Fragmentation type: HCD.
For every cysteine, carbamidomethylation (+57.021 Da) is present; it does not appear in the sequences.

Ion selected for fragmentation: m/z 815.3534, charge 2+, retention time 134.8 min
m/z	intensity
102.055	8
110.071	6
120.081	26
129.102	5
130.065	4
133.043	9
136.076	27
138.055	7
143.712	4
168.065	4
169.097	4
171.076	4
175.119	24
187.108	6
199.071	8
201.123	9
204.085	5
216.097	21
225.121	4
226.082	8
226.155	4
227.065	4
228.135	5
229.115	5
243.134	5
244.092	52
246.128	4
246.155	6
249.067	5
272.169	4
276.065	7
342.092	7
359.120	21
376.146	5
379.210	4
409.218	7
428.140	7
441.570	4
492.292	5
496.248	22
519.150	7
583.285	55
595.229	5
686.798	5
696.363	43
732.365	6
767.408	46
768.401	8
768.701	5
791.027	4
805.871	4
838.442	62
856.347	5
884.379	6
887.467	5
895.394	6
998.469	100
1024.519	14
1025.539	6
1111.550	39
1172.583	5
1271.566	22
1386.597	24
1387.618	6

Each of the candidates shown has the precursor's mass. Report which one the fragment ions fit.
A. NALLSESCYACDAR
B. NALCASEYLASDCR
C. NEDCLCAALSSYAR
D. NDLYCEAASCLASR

The answer is C, NEDCLCAALSSYAR.

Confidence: confident
Assigned peaks: 175.12 y1, 246.16 y2, 409.22 y3, 496.25 y4, 583.29 y5, 696.36 y6, 767.41 y7, 838.44 y8, 998.47 y9, 1111.55 y10, 1271.57 y11, 1386.60 y12, 244.09 b2, 359.12 b3, 519.15 b4, 226.08 b2-H2O, 227.07 b2-NH3, 342.09 b3-NH3, 216.10 a2, 201.12 internal LS, 276.07 internal DC, 102.06 imm. E, 133.04 imm. C(cam), 136.08 imm. Y